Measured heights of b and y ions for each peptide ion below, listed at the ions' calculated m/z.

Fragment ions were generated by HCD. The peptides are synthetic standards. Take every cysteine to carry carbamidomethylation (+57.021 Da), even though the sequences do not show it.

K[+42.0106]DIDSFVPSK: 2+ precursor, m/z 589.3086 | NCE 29
147.113	11	y1+
234.145	9	y2+
286.140	31	b2+
331.198	100	y3+
399.224	10	b3+
430.266	8	y4+
514.251	7	b4+
577.334	4	y5+
601.283	4	b5+
664.366	8	y6+
748.351	5	b6+
779.393	19	y7+
847.420	7	b7+
892.477	28	y8+
1007.504	14	y9+

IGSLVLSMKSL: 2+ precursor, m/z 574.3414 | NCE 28
171.113	36	b2+
258.145	52	b3+
371.229	26	b4+
389.231	31	y7++
445.773	3	y8++
465.278	14	b9++
470.297	41	b5+
489.289	6	y9++
583.381	10	b6+
678.385	100	y6+
777.454	53	y7+
890.538	11	y8+
929.549	26	b9+
977.570	18	y9+
1016.581	3	b10+
1034.591	32	y10+

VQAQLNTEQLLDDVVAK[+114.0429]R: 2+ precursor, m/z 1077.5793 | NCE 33
175.119	31	y1+
228.134	72	b2+
299.171	44	b3+
417.257	21	y2+
427.230	30	b4+
488.294	50	y3+
540.314	17	b5+
587.362	35	y4+
654.357	9	b6+
686.431	46	y5+
801.458	59	y6+
884.447	7	b8+
916.485	64	y7+
1029.569	100	y8+
1142.653	63	y9+
1270.711	70	y10+
1399.754	60	y11+
1500.802	54	y12+
1614.845	82	y13+
1727.929	38	y14+
1855.987	7	y15+
1927.024	9	y16+

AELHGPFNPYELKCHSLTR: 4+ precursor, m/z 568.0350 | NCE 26
175.119	2	y1+
201.087	6	b2+
376.690	2	b7++
387.190	4	y6++
389.251	4	y3+
433.711	15	b8++
451.230	12	b4+
468.575	81	y11+++
476.283	9	y4+
482.238	10	b9++
506.589	5	y12+++
507.779	14	y8++
572.301	44	y9++
587.963	2	y14+++
606.970	7	y15+++
613.342	5	y5+
628.291	1	b11++
652.656	9	y16+++
653.832	33	y10++
665.324	2	b17+++
690.351	4	y17+++
702.359	100	y11++
752.373	20	b7+
759.380	6	y12++
773.372	7	y6+
866.416	42	b8+
901.467	4	y7+
909.951	2	y15++
1014.551	2	y8+